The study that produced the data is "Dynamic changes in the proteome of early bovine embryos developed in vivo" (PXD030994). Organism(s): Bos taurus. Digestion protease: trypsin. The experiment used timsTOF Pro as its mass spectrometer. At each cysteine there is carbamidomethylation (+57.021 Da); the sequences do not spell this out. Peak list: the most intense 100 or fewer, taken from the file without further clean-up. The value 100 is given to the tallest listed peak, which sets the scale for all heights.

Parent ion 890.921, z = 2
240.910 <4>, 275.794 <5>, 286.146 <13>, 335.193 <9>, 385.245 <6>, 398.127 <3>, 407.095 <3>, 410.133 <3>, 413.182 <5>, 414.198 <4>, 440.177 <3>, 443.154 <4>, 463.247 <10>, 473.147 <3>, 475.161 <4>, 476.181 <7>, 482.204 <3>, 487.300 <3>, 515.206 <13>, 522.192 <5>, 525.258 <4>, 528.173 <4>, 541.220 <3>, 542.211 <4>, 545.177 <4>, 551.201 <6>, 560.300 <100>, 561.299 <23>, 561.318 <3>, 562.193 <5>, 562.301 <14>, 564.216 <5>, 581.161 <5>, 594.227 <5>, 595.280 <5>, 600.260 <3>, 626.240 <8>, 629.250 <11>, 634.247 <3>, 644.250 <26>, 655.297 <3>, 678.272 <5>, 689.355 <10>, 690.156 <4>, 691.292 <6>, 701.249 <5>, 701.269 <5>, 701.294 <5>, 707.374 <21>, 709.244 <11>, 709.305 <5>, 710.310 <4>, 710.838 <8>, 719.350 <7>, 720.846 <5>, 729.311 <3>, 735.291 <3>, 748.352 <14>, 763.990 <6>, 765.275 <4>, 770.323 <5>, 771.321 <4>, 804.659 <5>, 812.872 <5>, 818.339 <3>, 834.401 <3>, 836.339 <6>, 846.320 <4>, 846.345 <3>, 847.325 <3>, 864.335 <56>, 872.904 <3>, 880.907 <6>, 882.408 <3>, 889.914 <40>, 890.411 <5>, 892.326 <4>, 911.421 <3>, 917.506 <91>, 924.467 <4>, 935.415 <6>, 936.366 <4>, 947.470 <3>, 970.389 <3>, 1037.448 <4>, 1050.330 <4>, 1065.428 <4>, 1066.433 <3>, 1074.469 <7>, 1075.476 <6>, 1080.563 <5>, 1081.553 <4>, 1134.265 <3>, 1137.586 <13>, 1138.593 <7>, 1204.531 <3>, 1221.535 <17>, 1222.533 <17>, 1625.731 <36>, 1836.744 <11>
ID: GVEGDGEGYPLFPQSTK (very strong, 99%)
PTMs: none | Monoisotopic mass: 1779.8315 Da | Explained intensity: 57% | Bond coverage: 10 of 16 | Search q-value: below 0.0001 | From protein: NACHT, LRR and PYD domains-containing protein 5 (NLRP5, Q647I9) | Location: 501-517 | Organism: Bos taurus
Matched peaks:
335.19: y3
414.20: int(PQST)
440.18: b5-H2O
463.25: y4
515.21: b6
560.30: y5
561.30: y5 13C
562.30: y5 13C2
626.24: b7-H2O
644.25: b7
689.36: y6-H2O
701.27: b8
707.37: y6
710.84: y13-H2O^2
748.35: y14^2
812.87: y15^2
836.34: a9
846.32: b9-H2O
847.33: b9-H2O 13C
864.34: b9
882.41: parent-NH3^2
917.51: y8
1074.47: b11
1075.48: b11 13C
1080.56: y9
1137.59: y10
1138.59: y10 13C
1221.54: b12
1222.53: b12 13C